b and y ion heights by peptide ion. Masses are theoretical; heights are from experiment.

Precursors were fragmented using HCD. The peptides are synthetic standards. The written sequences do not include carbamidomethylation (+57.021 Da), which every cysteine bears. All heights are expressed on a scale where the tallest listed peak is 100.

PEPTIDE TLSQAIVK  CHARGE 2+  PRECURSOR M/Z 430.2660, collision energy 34
* 147.11,26 y1
* 215.14,31 b2
* 246.18,29 y2
* 359.27,15 y3
* 430.30,21 y4
* 558.36,5 y5
* 645.39,100 y6
* 758.48,8 y7

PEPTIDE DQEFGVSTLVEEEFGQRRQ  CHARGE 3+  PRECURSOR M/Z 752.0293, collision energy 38
* 147.08,18 y1
* 244.09,100 b2
* 303.18,8 y2
* 373.14,34 b3
* 396.22,11 y6++
* 459.28,2 y3
* 460.74,10 y7++
* 525.26,21 y8++
* 589.78,7 y9++
* 639.32,10 y10++
* 644.36,2 y5
* 695.86,8 y11++
* 746.38,11 y12++
* 789.90,60 y13++
* 791.43,6 y6
* 839.43,16 y14++
* 867.94,80 y15++
* 920.47,4 y7
* 941.48,53 y16++
* 1006.00,34 y17++
* 1049.51,3 y8
* 1178.55,3 y9
* 1277.62,2 y10

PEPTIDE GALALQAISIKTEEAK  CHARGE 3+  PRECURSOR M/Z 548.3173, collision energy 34
* 129.07,14 b2
* 147.11,16 y1
* 218.15,32 y2
* 242.15,100 b3
* 313.19,75 b4
* 347.19,7 y3
* 353.19,3 y6++
* 409.73,2 y7++
* 426.27,8 b5
* 453.25,15 y8++
* 476.24,5 y4
* 509.79,11 y9++
* 545.31,30 y10++
* 577.28,24 y5
* 609.34,43 y11++
* 625.37,1 b7
* 665.88,62 y12++
* 701.40,63 y13++
* 705.38,30 y6
* 713.40,1 b14++
* 757.94,10 y14++
* 818.46,17 y7
* 905.49,78 y8
* 1018.58,38 y9
* 1089.61,51 y10
* 1217.67,8 y11

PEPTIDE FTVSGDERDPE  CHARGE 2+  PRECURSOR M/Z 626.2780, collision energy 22
* 245.11,32 y2
* 249.12,46 b2
* 348.19,7 b3
* 360.14,5 y3
* 435.22,17 b4
* 452.69,2 y8++
* 492.25,2 b5
* 502.22,54 y9++
* 504.23,2 b9++
* 516.24,6 y4
* 552.74,15 y10++
* 552.75,15 b10++
* 607.27,5 b6
* 645.28,12 y5
* 736.31,1 b7
* 760.31,12 y6
* 817.33,49 y7
* 892.42,5 b8
* 904.36,100 y8
* 1003.43,62 y9
* 1007.44,28 b9
* 1104.48,6 y10
* 1104.50,6 b10

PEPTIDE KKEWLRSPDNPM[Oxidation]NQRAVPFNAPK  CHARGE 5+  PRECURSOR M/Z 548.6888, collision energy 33
* 129.10,100 b2++
* 147.11,26 y1
* 244.17,87 y2
* 257.20,10 b2
* 310.18,1 b7+++
* 315.20,17 y3
* 337.19,44 y6++
* 380.88,2 b9+++
* 386.24,4 b3
* 418.89,3 b10+++
* 421.26,1 b6++
* 429.25,21 y4
* 451.24,1 b11+++
* 495.93,45 y13+++
* 500.25,4 b12+++
* 538.27,1 b13+++
* 564.32,6 y10++
* 570.81,24 b9++
* 572.32,3 b4
* 576.31,16 y5
* 621.34,39 y11++
* 627.83,76 b10++
* 632.99,8 b15+++
* 656.67,10 b16+++
* 673.37,46 y6
* 676.36,2 b11++
* 689.69,10 b17+++
* 694.86,7 y12++
* 743.39,6 y13++
* 749.88,1 b12++
* 772.44,2 y7
* 785.40,1 y20+++
* 906.45,2 y16++

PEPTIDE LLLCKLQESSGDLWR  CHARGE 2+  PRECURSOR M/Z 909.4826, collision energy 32
* 175.12,23 y1
* 227.18,67 b2
* 340.26,20 b3
* 361.20,9 y2
* 474.28,42 y3
* 500.29,14 b4
* 589.31,4 y4
* 628.39,14 b5
* 646.33,9 y5
* 659.84,24 y11++
* 733.36,14 y6
* 739.86,42 y12++
* 741.47,28 b6
* 796.40,28 y13++
* 820.39,49 y7
* 852.94,8 y14++
* 869.53,12 b7
* 949.44,52 y8
* 998.57,8 b8
* 1077.50,75 y9
* 1190.58,100 y10
* 1318.68,32 y11
* 1344.68,8 b12
* 1478.71,28 y12
* 1591.79,10 y13

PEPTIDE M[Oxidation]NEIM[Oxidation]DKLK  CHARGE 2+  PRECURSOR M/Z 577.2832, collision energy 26
* 147.11,80 y1
* 260.20,58 y2
* 262.09,91 b2
* 388.29,75 y3
* 391.13,90 b3
* 447.69,7 b7++
* 503.32,8 y4
* 503.77,25 y8++
* 504.21,34 b4
* 650.35,69 y5
* 651.25,8 b5
* 763.44,100 y6
* 766.27,37 b6
* 892.48,88 y7
* 894.37,9 b7
* 1006.52,33 y8
* 1007.45,62 b8

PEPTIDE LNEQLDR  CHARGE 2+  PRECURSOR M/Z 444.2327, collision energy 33
* 175.12,100 y1
* 228.13,16 b2
* 290.15,10 y2
* 403.23,26 y3
* 531.29,41 y4
* 660.33,50 y5
* 774.37,45 y6

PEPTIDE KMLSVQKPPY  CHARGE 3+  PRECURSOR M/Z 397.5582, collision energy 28
* 182.08,7 y1
* 260.14,2 b2
* 279.13,20 y2
* 366.21,1 y6++
* 373.23,7 b3
* 376.19,100 y3
* 456.77,5 b8++
* 460.26,25 b4
* 466.27,1 y8++
* 504.28,13 y4
* 559.33,6 b5
* 632.34,5 y5
* 687.39,2 b6
* 731.41,1 y6
* 815.48,1 b7

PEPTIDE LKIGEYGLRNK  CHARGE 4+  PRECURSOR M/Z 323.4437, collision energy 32
* 147.11,10 y1
* 242.19,9 b2
* 261.16,7 y2
* 265.67,3 y4++
* 294.18,26 y5++
* 355.27,2 b3
* 375.72,24 y6++
* 382.22,7 b10+++
* 417.26,18 y3
* 440.24,2 y7++
* 468.75,15 y8++
* 525.29,7 y9++
* 530.34,16 y4
* 587.36,100 y5
* 750.43,42 y6
* 879.47,6 y7
* 936.49,29 y8

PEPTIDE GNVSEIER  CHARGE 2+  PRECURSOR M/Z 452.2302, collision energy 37
* 172.07,75 b2
* 175.12,38 y1
* 271.14,3 b3
* 304.16,10 y2
* 358.17,1 b4
* 417.25,29 y3
* 546.29,35 y4
* 633.32,100 y5
* 732.39,25 y6

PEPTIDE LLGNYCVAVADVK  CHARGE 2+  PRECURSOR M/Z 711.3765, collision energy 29
* 147.11,19 y1
* 227.18,53 b2
* 246.18,31 y2
* 284.20,18 b3
* 361.21,14 y3
* 398.24,8 b4
* 432.25,23 y4
* 531.31,30 y5
* 561.30,15 b5
* 569.78,10 y10++
* 602.35,35 y6
* 654.83,25 y12++
* 701.42,22 y7
* 820.40,14 b7
* 861.45,56 y8
* 1024.51,40 y9
* 1138.56,19 y10
* 1195.58,100 y11